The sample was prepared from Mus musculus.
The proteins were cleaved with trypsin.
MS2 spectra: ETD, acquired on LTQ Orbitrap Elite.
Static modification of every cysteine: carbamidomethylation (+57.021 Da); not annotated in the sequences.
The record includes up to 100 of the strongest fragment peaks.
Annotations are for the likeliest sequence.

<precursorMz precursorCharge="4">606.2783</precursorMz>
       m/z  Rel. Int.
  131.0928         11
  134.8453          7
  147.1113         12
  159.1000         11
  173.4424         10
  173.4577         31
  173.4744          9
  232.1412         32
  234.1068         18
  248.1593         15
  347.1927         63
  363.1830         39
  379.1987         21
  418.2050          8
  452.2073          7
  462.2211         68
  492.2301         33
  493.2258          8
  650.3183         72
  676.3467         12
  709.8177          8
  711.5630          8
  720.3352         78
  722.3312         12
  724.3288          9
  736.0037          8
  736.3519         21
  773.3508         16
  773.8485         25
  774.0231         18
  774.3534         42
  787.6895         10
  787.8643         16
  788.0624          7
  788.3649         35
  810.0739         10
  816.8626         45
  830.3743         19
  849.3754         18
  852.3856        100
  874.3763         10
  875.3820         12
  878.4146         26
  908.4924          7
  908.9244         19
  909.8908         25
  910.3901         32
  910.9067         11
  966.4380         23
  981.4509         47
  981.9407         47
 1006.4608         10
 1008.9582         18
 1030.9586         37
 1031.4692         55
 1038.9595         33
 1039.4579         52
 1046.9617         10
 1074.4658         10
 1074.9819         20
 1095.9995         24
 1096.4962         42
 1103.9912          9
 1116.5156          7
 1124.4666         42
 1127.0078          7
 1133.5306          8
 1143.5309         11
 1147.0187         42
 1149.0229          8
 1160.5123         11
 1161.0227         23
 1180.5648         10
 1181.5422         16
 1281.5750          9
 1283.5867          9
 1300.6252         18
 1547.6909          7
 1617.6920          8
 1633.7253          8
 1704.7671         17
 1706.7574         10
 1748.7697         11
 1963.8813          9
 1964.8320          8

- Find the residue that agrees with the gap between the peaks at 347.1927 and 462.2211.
  The separation is 115.0284, consistent with aspartate (D) at residue mass 115.0269.

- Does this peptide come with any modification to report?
  Yes, the peptide bears oxidation on M12.

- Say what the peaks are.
  147.1113 = y1; 248.1593 = y2; 379.1987 = y3; 736.3519 = y6; 131.0928 = z1; 232.1412 = z2; 363.1830 = z3; 492.2301 = z4; 720.3352 = z6; 849.3754 = z7; 1124.4666 = z9; 773.3508 = z12^2+; 816.8626 = z13^2+; 874.3763 = z14^2+; 981.4509 = z16^2+; 1038.9595 = z17^2+; 234.1068 = c2; 347.1927 = c3; 462.2211 = c4; 676.3467 = c6; 878.4146 = c8; 1006.4608 = c9; 1143.5309 = c10; 650.3183 = c11^2+; 787.8643 = c13^2+; 852.3856 = c14^2+; 909.8908 = c15^2+; 966.4380 = c16^2+; 1030.9586 = c17^2+; 1096.4962 = c18^2+; 1147.0187 = c19^2+; 1281.5750 = z10+H; 1633.7253 = z13+H; 773.8485 = z12^2+ isotope; 774.3534 = z12^2+ 2nd isotope; 910.3901 = c15^2+ isotope; 1031.4692 = c17^2+ isotope; 1039.4579 = z17^2+ isotope

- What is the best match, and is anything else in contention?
  SELDTIDSQHRM(+15.99)QEDIEMTK
Certainty: 99%
Other possibilities: none in contention

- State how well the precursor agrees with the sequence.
  By calculation the m/z is 606.2770, which means an error of +2.2 ppm.

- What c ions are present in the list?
  c2, c3, c4, c6, c8, c9, c10, c11, c13, c14, c15, c16, c17, c18 and c19.

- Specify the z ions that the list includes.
  z1, z2, z3, z4, z6, z7, z9, z12, z13, z14, z16 and z17.

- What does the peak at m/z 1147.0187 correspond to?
  m/z: 1147.0187 | Ion: c19^2+ | Description: the first 19 residues (SELDTIDSQHRMQEDIEMT), charge 2+